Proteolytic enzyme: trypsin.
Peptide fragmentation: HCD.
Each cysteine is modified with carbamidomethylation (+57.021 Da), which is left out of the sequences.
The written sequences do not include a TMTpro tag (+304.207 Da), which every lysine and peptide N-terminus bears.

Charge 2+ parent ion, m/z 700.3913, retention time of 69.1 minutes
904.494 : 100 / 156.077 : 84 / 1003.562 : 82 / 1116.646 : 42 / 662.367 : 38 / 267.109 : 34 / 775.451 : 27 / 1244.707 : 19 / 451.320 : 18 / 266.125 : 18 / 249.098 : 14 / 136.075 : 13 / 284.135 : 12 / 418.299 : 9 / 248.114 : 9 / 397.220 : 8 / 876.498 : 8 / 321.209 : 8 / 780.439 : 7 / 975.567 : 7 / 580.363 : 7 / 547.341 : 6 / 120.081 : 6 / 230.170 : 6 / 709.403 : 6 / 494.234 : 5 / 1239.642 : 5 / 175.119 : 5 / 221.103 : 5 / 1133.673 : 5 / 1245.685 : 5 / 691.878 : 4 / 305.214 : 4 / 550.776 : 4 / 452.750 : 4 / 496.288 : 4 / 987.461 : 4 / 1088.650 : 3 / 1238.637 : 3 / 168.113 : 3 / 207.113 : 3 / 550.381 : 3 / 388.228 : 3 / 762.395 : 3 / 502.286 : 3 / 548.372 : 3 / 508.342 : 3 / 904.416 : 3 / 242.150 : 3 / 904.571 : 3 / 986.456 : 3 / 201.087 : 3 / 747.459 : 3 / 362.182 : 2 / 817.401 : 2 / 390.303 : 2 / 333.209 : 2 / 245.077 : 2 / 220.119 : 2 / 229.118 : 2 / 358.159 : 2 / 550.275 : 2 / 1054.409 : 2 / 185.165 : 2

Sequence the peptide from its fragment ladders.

A neutral mass of 1398.768 Da follows from the precursor at m/z 700.3913 with charge 2+.

Series: y; read from: C-terminus; start: water plus a proton (19.018):
y1 156.077: +137.059 = H
y2 284.135: +128.058 = Q
y3 397.220: +113.085 = L/I
y4 496.288: +99.068 = V
What is left from the last y ion to MH+: 903.49 = a stretch that the mass alone does not identify

Stepping through the b ions from the N-terminus, beginning from a proton (1.007):
b1 418.299: +417.292 = L/I with the terminal +304.21
b2 547.341: +129.042 = E
b3 662.367: +115.026 = D
b4 775.451: +113.084 = L/I
b5 904.494: +129.043 = E
b6 1003.562: +99.068 = V
b7 1116.646: +113.084 = L/I
b8 1244.707: +128.061 = Q
Last b -> MH+ - H2O (whole peptide): 137.06 = H

Peptide match LEDLEVIQH; calc. mass 1398.768 Da. The masses do not tell L from I, so that choice is not read from the ladders.

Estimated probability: 99%
Labelled peaks: 156.077 y1; 229.118 internal-DL; 242.150 internal-IQ; 245.077 internal-ED; 266.125 y2-H2O; 267.109 y2-NH3; 284.135 y2; 305.214 whole tag; 358.159 internal-EDL; 390.303 a1; 397.220 y3; 418.299 b1; 496.288 y4; 547.341 b2; 662.367 b3; 691.878 prec-NH3^2; 747.459 a4; 775.451 b4; 876.498 a5; 904.494 b5; 975.567 a6; 1003.562 b6; 1088.650 a7; 1116.646 b7; 1244.707 b8